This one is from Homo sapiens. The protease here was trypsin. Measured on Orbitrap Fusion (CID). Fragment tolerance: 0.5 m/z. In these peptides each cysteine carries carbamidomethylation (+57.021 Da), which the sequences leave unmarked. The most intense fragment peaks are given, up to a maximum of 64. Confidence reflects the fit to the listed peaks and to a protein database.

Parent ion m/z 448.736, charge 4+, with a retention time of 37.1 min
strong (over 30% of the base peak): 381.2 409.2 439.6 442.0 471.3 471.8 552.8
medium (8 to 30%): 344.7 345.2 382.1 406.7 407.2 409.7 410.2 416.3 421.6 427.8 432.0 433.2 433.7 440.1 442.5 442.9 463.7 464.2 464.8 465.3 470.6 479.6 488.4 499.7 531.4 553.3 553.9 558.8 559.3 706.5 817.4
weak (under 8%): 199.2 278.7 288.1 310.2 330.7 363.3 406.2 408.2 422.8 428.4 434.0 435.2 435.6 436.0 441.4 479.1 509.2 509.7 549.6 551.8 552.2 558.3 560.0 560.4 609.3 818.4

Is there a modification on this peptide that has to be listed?
None.

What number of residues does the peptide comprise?
15 residues in total.

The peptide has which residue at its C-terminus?
Lysine [K].

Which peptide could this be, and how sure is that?
KHDPPLSSIPCLHYK
P(correct): 0.99

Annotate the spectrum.
471.3 = y12^3; 381.2 = b3; 552.8 = y9^2; 409.2 = y6^2; 432.0 = b8^2; 344.7 = b6^2; 488.4 = b9^2; 817.4 = y6; 406.7 = y10^3; 382.1 = b3 iso1; 706.5 = y12^2; 558.3 = b5-NH3; 509.2 = y8^2; 818.4 = y6 iso1; 310.2 = y2; 609.3 = y10^2